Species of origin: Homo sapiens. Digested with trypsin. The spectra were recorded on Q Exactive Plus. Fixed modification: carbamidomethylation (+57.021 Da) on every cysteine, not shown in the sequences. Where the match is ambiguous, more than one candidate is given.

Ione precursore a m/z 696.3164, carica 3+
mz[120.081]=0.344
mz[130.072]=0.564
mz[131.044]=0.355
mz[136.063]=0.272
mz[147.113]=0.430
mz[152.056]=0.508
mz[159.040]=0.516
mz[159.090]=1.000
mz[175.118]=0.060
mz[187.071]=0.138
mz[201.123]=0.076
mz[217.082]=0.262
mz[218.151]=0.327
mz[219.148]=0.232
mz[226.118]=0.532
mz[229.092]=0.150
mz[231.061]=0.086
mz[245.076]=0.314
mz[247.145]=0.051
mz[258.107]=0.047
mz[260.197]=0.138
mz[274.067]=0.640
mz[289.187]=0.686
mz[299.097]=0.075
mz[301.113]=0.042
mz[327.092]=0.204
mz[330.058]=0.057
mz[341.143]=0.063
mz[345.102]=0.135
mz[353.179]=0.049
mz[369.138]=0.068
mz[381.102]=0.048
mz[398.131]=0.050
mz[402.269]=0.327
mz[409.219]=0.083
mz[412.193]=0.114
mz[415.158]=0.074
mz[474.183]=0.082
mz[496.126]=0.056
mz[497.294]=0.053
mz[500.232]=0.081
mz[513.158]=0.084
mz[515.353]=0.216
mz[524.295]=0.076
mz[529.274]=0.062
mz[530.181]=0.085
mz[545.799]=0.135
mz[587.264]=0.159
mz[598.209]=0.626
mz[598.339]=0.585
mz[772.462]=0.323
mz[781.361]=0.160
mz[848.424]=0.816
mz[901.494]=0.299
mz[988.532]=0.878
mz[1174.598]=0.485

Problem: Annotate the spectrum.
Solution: {"y1 +K": 147.113, "y2 +A": 218.151, "y3 +A": 289.187, "y4 +I": 402.269, "y5 +L": 515.353, "y7 +EQ": 772.462, "y8 +E": 901.494, "y9 +S": 988.532, "y10 +W": 1174.598, "b1 +[+43.0058]-D": 159.040, "b2 +D": 274.067, "b3 +A": 345.102, "y2-NH3": 201.123, "b3-H2O": 327.092, "a1": 131.044, "int DA": 187.071, "int SE": 217.082, "int PQ": 226.118, "int NN": 229.092, "int EQ": 258.107, "int DAN": 301.113, "int DPQ": 341.143, "int DANN": 415.158, "int SEEQ": 474.183, "int EEQL": 500.232, "Imm-W": 159.090}

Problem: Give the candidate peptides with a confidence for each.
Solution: [+43.0058]-DDANNDPQWSEEQLIAAK (highly likely, 90%)

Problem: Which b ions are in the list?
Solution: b1, b2 and b3.

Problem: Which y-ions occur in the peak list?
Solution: y1, y2, y3, y4, y5, y7, y8, y9 and y10.

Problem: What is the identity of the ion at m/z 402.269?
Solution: The annotation at m/z 402.269 is y4, which stands for the last 4 residues (IAAK), charge 1+.